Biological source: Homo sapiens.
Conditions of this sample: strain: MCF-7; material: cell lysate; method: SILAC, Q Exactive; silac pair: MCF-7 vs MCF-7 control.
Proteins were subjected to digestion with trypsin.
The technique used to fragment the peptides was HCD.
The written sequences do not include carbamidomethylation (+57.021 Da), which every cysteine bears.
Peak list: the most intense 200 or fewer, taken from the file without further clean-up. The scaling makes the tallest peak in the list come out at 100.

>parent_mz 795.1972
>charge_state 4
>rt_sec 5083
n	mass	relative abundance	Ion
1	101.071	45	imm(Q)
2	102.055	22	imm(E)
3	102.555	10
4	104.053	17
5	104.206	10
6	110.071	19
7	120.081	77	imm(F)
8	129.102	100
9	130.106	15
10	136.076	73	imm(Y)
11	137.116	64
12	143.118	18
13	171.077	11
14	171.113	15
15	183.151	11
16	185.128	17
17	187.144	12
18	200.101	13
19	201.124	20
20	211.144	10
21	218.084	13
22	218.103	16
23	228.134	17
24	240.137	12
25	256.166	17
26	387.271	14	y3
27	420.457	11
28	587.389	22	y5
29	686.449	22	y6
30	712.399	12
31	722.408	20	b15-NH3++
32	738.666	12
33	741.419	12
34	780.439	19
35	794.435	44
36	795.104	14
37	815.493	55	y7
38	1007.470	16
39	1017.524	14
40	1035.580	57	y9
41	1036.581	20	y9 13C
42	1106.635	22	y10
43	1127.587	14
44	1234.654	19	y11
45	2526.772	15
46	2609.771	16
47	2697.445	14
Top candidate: KIAIFGATGQTGLTTLAQAVQAGYEVTVLVR picked at isotope +1 (35%); KIAIFGATGQTGLTTLAQ[Deamidated]AVQAGYEVTVLVR (10%); KIAIFGATGQ[Deamidated]TGLTTLAQAVQAGYEVTVLVR (5%); KIAIFGATGQTGLTTLAQAVQ[Deamidated]AGYEVTVLVR (5%); none of these (45%)